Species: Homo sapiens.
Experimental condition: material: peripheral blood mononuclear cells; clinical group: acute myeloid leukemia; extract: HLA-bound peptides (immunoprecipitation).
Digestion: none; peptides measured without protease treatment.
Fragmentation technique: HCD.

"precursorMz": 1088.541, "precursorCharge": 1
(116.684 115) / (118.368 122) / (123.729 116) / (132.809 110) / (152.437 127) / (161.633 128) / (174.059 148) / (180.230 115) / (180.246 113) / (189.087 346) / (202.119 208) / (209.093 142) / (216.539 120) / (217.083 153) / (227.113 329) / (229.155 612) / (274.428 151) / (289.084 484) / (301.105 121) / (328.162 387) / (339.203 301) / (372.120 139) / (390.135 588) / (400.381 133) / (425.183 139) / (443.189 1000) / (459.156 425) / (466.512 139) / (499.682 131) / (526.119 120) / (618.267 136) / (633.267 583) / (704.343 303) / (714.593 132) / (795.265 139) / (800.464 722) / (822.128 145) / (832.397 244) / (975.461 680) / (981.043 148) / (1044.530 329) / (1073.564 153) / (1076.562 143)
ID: [Acetyl]-MDTSRVQPI
Estimated probability: 99%
Modifications: acetylation on the N-terminus; Molecular formula: C45H77N13O16S; Monoisotopic mass: 1087.5332 Da; Intensity explained: 35%; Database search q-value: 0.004; Source protein: Small ribosomal subunit protein eS28 (RPS28, P62857); Protein's organism: Homo sapiens; Residues whose order the peaks leave open: S4-R5, V6-Q7, P8-I9
Annotation:
mz,ion
229.155,y2
800.464,y7
174.059,b1
289.084,b2
390.135,b3
633.267,b5
339.203,y3-H2O
459.156,b4-H2O